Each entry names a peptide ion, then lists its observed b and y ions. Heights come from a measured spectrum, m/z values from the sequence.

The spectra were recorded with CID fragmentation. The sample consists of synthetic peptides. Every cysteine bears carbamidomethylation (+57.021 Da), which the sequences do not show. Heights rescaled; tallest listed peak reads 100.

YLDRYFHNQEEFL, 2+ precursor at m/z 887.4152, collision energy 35
279.170,1.0 <y2>
498.240,2.0 <b7^2>
537.255,1.0 <y4>
548.283,4.0 <b4>
555.262,4.0 <b8^2>
613.777,1.0 <y9^2>
619.291,13.0 <b9^2>
665.314,2.0 <y5>
683.812,35.0 <b10^2>
691.828,6.0 <y10^2>
711.346,6.0 <b5>
748.334,100.0 <b11^2>
749.341,25.0 <y11^2>
779.357,4.0 <y6>
805.884,1.0 <y12^2>
821.868,86.0 <b12^2>
858.414,20.0 <b6>
916.416,13.0 <y7>
995.473,30.0 <b7>
1063.484,4.0 <y8>
1109.516,11.0 <b8>
1226.548,2.0 <y9>
1237.575,6.0 <b9>
1366.617,4.0 <b10>
1497.676,1.0 <y11>

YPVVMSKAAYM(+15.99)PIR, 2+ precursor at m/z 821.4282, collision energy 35
261.123,13.0 <b2>
360.192,8.7 <b3>
385.256,26.1 <y3>
403.217,10.9 <b7^2>
419.218,6.5 <y7^2>
459.260,30.4 <b4>
474.255,6.5 <b9^2>
526.781,6.5 <y9^2>
532.291,26.1 <y4>
555.786,6.5 <b10^2>
590.301,28.3 <b5>
592.302,10.9 <y10^2>
629.304,10.9 <b11^2>
641.836,47.8 <y11^2>
677.333,17.4 <b6>
691.370,69.6 <y12^2>
695.354,43.5 <y5>
734.372,21.7 <b13^2>
739.897,56.5 <y13^2>
766.392,71.7 <y6>
805.428,73.9 <b7>
837.429,100.0 <y7>
876.465,23.9 <b8>
947.502,45.7 <b9>
965.524,39.1 <y8>
1052.556,76.1 <y9>
1110.565,32.6 <b10>
1183.596,87.0 <y10>
1257.601,26.1 <b11>
1282.665,39.1 <y11>
1354.653,4.3 <b12>
1381.733,19.6 <y12>
1467.737,17.4 <b13>

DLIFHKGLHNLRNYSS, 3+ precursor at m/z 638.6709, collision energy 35
229.118,7.0 <b2>
342.202,6.0 <b3>
470.188,2.0 <y4>
489.271,1.0 <b4>
495.741,6.0 <y8^2>
531.298,8.0 <b9^2>
552.283,1.0 <y9^2>
580.794,5.0 <y10^2>
588.320,6.0 <b10^2>
626.330,17.0 <b5>
644.862,7.0 <b11^2>
713.371,21.0 <y12^2>
722.912,1.0 <b12^2>
739.373,5.0 <y6>
754.425,3.0 <b6>
779.934,2.0 <b13^2>
786.905,100.0 <y13^2>
843.447,47.0 <y14^2>
853.416,14.0 <y7>
861.465,6.0 <b14^2>
904.981,6.0 <b15^2>
924.530,2.0 <b8>
990.475,3.0 <y8>
1160.581,4.0 <y10>
1288.716,1.0 <b11>

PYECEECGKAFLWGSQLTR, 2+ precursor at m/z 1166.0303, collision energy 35
390.166,5.9 <b3>
517.309,2.0 <y4>
550.197,7.8 <b4>
604.341,3.9 <y5>
653.867,7.8 <y11^2>
661.363,66.7 <y6>
679.239,15.7 <b5>
762.393,7.8 <y13^2>
808.282,15.7 <b6>
847.442,70.6 <y7>
891.436,2.0 <y15^2>
960.526,84.3 <y8>
968.312,17.7 <b7>
971.451,33.3 <y16^2>
1025.334,9.8 <b8>
1028.451,3.9 <b17^2>
1035.972,45.1 <y17^2>
1078.974,17.7 <b18^2>
1107.595,100.0 <y9>
1117.504,37.3 <y18^2>
1153.429,35.3 <b9>
1178.632,96.1 <y10>
1224.466,25.5 <b10>
1306.727,15.7 <y11>
1363.748,51.0 <y12>
1371.534,51.0 <b11>
1484.618,39.2 <b12>
1523.779,45.1 <y13>
1652.821,35.3 <y14>
1670.698,41.2 <b13>
1727.719,9.8 <b14>
1781.864,13.7 <y15>
1814.751,9.8 <b15>
1941.895,9.8 <y16>
1942.810,3.9 <b16>

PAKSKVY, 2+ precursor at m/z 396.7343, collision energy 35
169.097,30.0 <b2>
182.081,69.0 <y1>
256.663,8.0 <b5^2>
281.150,26.0 <y2>
297.192,65.0 <b3>
306.197,100.0 <b6^2>
312.689,11.0 <y5^2>
348.208,16.0 <y6^2>
384.224,13.0 <b4>
409.245,4.0 <y3>
496.277,42.0 <y4>
512.319,41.0 <b5>
611.388,54.0 <b6>
624.372,87.0 <y5>
695.409,44.0 <y6>

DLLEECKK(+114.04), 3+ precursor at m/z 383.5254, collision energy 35
229.118,14.0 <b2>
261.156,1.0 <y1>
275.144,2.0 <y3^2>
339.666,3.0 <y4^2>
342.202,4.0 <b3>
404.187,8.0 <y5^2>
460.729,100.0 <y6^2>
517.271,6.0 <y7^2>
678.324,3.0 <y4>

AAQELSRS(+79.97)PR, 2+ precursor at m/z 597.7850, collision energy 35
175.119,4.0 <y1>
271.140,1.0 <b3>
272.172,100.0 <y2>
341.655,2.0 <y5^2>
400.183,3.0 <b4>
439.170,5.0 <y3>
510.729,1.0 <b9^2>
513.267,3.0 <b5>
526.748,2.0 <y8^2>
562.266,2.0 <y9^2>
682.303,10.0 <y5>
756.400,9.0 <b7>
795.387,5.0 <y6>
923.398,39.0 <b8>
924.430,13.0 <y7>

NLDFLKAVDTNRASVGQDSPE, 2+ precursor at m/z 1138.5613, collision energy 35
343.161,1.0 <b3>
490.230,5.0 <b4>
559.298,2.0 <b10^2>
575.231,3.0 <y5>
603.314,10.0 <b5>
632.252,4.0 <y6>
731.321,5.0 <y7>
773.361,1.0 <y15^2>
802.446,13.0 <b7>
818.353,2.0 <y8>
822.939,1.0 <b15^2>
837.408,6.0 <y16^2>
889.390,4.0 <y9>
893.950,4.0 <y17^2>
901.514,13.0 <b8>
915.479,10.0 <b17^2>
967.484,26.0 <y18^2>
972.992,100.0 <b18^2>
1016.541,65.0 <b9>
1024.998,8.0 <y19^2>
1045.491,7.0 <y10>
1065.035,2.0 <b20^2>
1081.540,3.0 <y20^2>
1117.589,2.0 <b10>
1159.534,5.0 <y11>
1231.632,2.0 <b11>
1260.582,48.0 <y12>
1375.608,23.0 <y13>
1387.733,5.0 <b12>
1458.770,8.0 <b13>
1474.677,19.0 <y14>
1545.714,30.0 <y15>
1644.870,13.0 <b15>
1673.809,7.0 <y16>
1701.892,2.0 <b16>
1786.893,1.0 <y17>
1944.977,1.0 <b18>

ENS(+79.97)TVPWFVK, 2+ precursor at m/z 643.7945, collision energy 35
244.093,2.0 <b2>
246.181,3.0 <y2>
393.250,6.0 <y3>
512.139,5.0 <b4>
522.252,3.0 <y8^2>
579.329,7.0 <y4>
611.207,10.0 <b5>
676.382,100.0 <y5>
775.450,8.0 <y6>
876.498,2.0 <y7>
1043.496,2.0 <y8>
1140.476,2.0 <b9>

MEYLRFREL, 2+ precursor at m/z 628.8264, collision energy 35
261.145,10.0 <y2>
360.711,1.0 <y5^2>
417.246,6.0 <y3>
424.154,8.0 <b3>
498.758,100.0 <b7^2>
537.238,1.0 <b4>
563.279,35.0 <b8^2>
564.314,16.0 <y4>
693.339,7.0 <b5>
720.415,1.0 <y5>
840.407,2.0 <b6>
996.562,2.0 <y7>

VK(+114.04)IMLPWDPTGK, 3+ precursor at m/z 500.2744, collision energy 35
293.673,2.0 <b4^2>
342.214,4.0 <b2>
350.215,8.0 <b5^2>
398.741,11.0 <b6^2>
400.701,100.0 <y7^2>
402.235,8.0 <y4>
455.298,2.0 <b3>
457.243,4.0 <y8^2>
491.781,5.0 <b7^2>
517.262,7.0 <y5>
549.294,4.0 <b8^2>
579.305,3.0 <y10^2>
586.338,9.0 <b4>
676.855,1.0 <b11^2>
699.422,36.0 <b5>
700.374,15.0 <y11^2>
703.341,8.0 <y6>
800.394,16.0 <y7>

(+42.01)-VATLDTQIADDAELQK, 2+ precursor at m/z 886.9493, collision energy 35
275.171,12.0 <y2>
314.171,15.0 <b3>
388.255,58.0 <y3>
427.255,17.0 <b4>
445.217,1.0 <y8^2>
517.298,70.0 <y4>
542.282,19.0 <b5>
565.788,2.0 <y10^2>
588.335,26.0 <y5>
616.312,7.0 <y11^2>
643.330,63.0 <b6>
673.825,28.0 <y12^2>
703.362,45.0 <y6>
730.367,10.0 <y13^2>
771.388,39.0 <b7>
780.891,12.0 <y14^2>
816.410,32.0 <y15^2>
818.389,100.0 <y7>
889.426,2.0 <y8>
955.509,60.0 <b9>
1002.510,74.0 <y9>
1070.536,12.0 <b10>
1130.569,21.0 <y10>
1185.563,19.0 <b11>
1231.616,20.0 <y11>
1256.600,82.0 <b12>
1346.643,25.0 <y12>
1385.643,56.0 <b13>
1459.728,7.0 <y13>
1498.727,61.0 <b14>
1626.786,12.0 <b15>

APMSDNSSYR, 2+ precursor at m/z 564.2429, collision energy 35
169.097,2.0 <b2>
175.119,3.0 <y1>
300.138,2.0 <b3>
338.182,3.0 <y2>
387.170,3.0 <b4>
425.214,6.0 <y3>
480.198,13.0 <y8^2>
502.197,7.0 <b5>
512.246,8.0 <y4>
528.724,100.0 <y9^2>
616.240,2.0 <b6>
626.289,12.0 <y5>
741.316,15.0 <y6>
828.348,39.0 <y7>
953.367,4.0 <b9>
959.389,26.0 <y8>

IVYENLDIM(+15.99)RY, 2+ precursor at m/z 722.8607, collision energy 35
213.160,4.0 <b2>
338.182,13.0 <y2>
357.168,1.0 <y5^2>
376.223,5.0 <b3>
413.710,2.0 <y6^2>
470.731,2.0 <y7^2>
485.218,32.0 <y3>
505.266,9.0 <b4>
535.253,2.0 <y8^2>
598.302,21.0 <y4>
616.784,100.0 <y9^2>
619.309,19.0 <b5>
632.324,55.0 <b10^2>
666.319,5.0 <y10^2>
713.329,44.0 <y5>
732.393,7.0 <b6>
826.413,16.0 <y6>
847.420,10.0 <b7>
940.456,30.0 <y7>
960.504,14.0 <b8>
1069.498,17.0 <y8>
1107.539,8.0 <b9>
1232.562,36.0 <y9>
1263.640,14.0 <b10>
1331.630,1.0 <y10>